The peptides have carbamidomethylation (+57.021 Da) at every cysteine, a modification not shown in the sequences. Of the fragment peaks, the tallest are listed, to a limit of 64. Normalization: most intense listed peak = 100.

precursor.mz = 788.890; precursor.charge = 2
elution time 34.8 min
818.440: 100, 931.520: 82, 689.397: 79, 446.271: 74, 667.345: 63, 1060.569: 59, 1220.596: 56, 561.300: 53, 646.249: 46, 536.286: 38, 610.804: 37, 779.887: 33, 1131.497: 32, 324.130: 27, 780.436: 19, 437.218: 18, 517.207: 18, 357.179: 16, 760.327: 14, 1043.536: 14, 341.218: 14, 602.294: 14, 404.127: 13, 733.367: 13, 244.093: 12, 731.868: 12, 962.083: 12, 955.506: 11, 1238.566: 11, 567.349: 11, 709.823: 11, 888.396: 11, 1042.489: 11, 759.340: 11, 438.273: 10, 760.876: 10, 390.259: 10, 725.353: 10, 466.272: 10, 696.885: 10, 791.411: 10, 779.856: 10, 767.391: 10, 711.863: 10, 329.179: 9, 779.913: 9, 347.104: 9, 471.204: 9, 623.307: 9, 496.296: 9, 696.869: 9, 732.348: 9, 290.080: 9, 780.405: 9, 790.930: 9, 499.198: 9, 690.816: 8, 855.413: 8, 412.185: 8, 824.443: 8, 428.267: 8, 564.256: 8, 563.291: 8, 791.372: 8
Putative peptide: GGEICEIEKDGTIR
P(correct): 99%
Not ruled out: none in contention
Mods: only the fixed ones | Calculated monoisotopic mass: 1575.7563 Da | Cleavages seen: 9 of 13 | Measured neutral mass: 1575.765 Da
Fragment annotation:
446.271: y4
561.300: y5
689.397: y6
818.440: y7
931.520: y8
466.272: y8(2+)
1060.569: y9
1220.596: y10
610.804: y10(2+)
667.345: y11(2+)
731.868: y12(2+)
244.093: b3
357.179: b4
517.207: b5
646.249: b6
759.340: b7
1131.497: b10
428.267: y4-H2O
1043.536: y9-NH3
602.294: y10-NH3(2+)
499.198: b5-H2O
779.887: prec-H2O(2+)
290.080: internal-CE

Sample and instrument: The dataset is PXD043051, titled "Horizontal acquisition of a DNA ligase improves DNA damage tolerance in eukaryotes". The sample analysed here came from Adineta vaga. Recorded for this sample: material: whole animal soluble protein extract. The proteins were cleaved with trypsin. Instrument: timsTOF Pro.